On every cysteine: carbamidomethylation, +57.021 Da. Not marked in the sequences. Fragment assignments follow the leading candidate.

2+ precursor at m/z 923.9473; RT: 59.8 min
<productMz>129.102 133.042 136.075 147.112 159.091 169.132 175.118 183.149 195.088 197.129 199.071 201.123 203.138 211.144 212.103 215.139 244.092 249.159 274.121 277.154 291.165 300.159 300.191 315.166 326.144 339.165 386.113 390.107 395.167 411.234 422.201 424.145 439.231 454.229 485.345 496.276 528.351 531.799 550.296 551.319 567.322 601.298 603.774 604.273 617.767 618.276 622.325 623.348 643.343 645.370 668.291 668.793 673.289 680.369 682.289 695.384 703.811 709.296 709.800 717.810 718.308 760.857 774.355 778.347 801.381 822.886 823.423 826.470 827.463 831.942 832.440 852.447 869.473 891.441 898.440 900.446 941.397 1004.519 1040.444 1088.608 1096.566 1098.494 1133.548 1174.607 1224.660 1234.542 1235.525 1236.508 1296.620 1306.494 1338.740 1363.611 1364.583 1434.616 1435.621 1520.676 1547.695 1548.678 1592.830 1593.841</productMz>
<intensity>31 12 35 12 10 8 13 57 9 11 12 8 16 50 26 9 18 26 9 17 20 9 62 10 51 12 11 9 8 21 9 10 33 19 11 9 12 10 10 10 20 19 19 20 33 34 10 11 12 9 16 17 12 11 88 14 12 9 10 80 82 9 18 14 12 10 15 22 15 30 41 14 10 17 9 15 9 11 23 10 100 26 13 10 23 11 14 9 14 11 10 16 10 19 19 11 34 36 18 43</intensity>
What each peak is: 682.289 = b12^2 | 718.308 = b13^2+i | 717.810 = b13^2 | 300.191 = y3 | 1547.695 = b14 | 617.767 = b11^2 | 1040.444 = b9 | 1435.621 = b13+i | 1434.616 = b13 | 774.355 = b14^2 | 203.138 = y2 | 133.042 = immonium C(cam) | 673.289 = b12-H2O^2 | 1234.542 = b11 | 709.800 = b13-NH3^2+i | 822.886 = b15^2 | 315.166 = b3 | 709.296 = b13-NH3^2 | 941.397 = b8 | 395.167 = internal GHEA
Proposed peptide: KGETFSCMVGHEALPLA
Confidence: confident
Modifications: only the fixed ones | Chemical formula: C80H127N21O25S2 | Theoretical neutral mass: 1845.8753 Da | Error: +2.5 ppm | Matched intensity: 28% | Bond coverage: 8 of 16 | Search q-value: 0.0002 | Observed mass: 1845.880 Da | Stretches of unproven order: K1-E3, T4-M8, G10-H11, L16-A17

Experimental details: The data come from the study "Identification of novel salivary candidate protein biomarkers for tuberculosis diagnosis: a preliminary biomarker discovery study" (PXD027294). The sample comes from Homo sapiens. Experimental condition: material: saliva. The protease used was trypsin. Fragmentation was carried out by HCD, with Q Exactive as the instrument.